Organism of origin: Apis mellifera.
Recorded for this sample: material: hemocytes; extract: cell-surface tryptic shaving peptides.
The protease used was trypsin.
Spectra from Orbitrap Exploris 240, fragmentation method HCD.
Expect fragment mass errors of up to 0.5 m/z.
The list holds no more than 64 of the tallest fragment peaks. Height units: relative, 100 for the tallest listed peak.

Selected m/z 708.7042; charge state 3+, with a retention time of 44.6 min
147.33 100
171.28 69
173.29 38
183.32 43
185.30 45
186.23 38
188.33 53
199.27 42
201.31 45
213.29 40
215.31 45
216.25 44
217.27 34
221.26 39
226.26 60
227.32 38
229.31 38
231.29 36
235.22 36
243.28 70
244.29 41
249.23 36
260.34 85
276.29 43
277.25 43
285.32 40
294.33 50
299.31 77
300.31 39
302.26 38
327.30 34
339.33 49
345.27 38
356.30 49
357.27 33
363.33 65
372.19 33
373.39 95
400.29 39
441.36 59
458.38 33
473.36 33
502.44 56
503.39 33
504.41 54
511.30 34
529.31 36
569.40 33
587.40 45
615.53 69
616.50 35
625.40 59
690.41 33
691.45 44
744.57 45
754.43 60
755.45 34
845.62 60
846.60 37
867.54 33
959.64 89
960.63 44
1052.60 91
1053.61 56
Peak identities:
m/z 147.33: y1
m/z 260.34: y2
m/z 373.39: y3
m/z 502.44: y4
m/z 615.53: y5
m/z 744.57: y6
m/z 845.62: y7
m/z 959.64: y8
m/z 171.28: b2
m/z 299.31: b3
m/z 1052.60: b9
m/z 616.50: y5 M+1
m/z 846.60: y7 M+1
m/z 960.63: y8 M+1
m/z 1053.61: b9 M+1
Best hit: IGQPQHFDEINTELELLK (prob. 99%)
Mods: none
Elemental formula: C95H150N24O31
Mass error: +0.4 ppm
Bonds covered: 11 of 17
Precursor neutral mass: 2123.091 Da